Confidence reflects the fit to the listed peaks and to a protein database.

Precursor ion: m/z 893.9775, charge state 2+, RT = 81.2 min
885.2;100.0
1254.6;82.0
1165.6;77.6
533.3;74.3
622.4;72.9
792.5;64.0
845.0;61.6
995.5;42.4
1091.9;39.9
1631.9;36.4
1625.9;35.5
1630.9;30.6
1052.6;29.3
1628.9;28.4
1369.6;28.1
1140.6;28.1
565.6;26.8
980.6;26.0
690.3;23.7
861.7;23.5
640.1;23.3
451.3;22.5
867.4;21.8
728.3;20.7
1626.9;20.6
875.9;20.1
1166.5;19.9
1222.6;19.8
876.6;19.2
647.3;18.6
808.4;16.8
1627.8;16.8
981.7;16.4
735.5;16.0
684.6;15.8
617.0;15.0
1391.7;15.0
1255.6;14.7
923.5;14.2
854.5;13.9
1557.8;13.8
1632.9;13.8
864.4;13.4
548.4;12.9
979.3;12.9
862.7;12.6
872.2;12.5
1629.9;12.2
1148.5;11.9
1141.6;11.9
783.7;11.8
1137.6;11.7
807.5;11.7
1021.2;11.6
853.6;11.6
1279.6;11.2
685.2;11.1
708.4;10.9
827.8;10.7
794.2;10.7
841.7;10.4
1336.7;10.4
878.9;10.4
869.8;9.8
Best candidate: [TMTpro]-LN[Deamidated]NC[Carbamidomethyl]GMGIGGGK[TMTpro], 90%; alternatively [TMTpro]-LNN[Deamidated]C[Carbamidomethyl]GMGIGGGK[TMTpro], 10%
Positional isomers that this scan does not fully resolve.
Formula: C62[13C]14H129N17[15N]4O23S2
Calculated mass: 1785.9363 Da
Mass error: +2.3 ppm
Explained intensity: 55%
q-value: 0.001
Neutral mass: 1785.940 Da
Order taken from the database: none
Assignments, assuming the first: 451.3 (y1), 533.3 (b2), 622.4 (y4), 647.3 (b3), 685.2 (y11++), 735.5 (y5), 792.5 (y6), 807.5 (b4), 864.4 (b5), 885.2 (p-H2O++), 923.5 (y7), 980.6 (y8), 981.7 (y8 iso1), 995.5 (b6), 1052.6 (b7), 1137.6 (a8), 1140.6 (y9), 1141.6 (y9 iso1), 1148.5 (b8-NH3), 1165.6 (b8), 1166.5 (b8 iso1), 1222.6 (b9), 1254.6 (y10), 1255.6 (y10 iso1), 1279.6 (b10), 1336.7 (b11), 1369.6 (y11)

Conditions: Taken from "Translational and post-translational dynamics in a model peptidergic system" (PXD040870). The sample under study is from Rattus norvegicus. Tissue lysed, trypsin digested, TMTpro 16-plex labelled and pooled; high pH reversed-phase fractionation (20 fractions) or TiO2/FeNTA phosphopeptide enrichment; nano-LC Orbitrap Fusion Lumos, SPS-MS3. Conditions of this sample: strain: Sprague Dawley; material: supraoptic nucleus (neuronal cell bodies); group: treatments mixed within TMT plex: control and 48 h water deprivation; fraction: 13. The peptides result from digestion with trypsin. Measured on Orbitrap Fusion Lumos (CID). Fragment masses are of low resolution, good to about 0.5 m/z.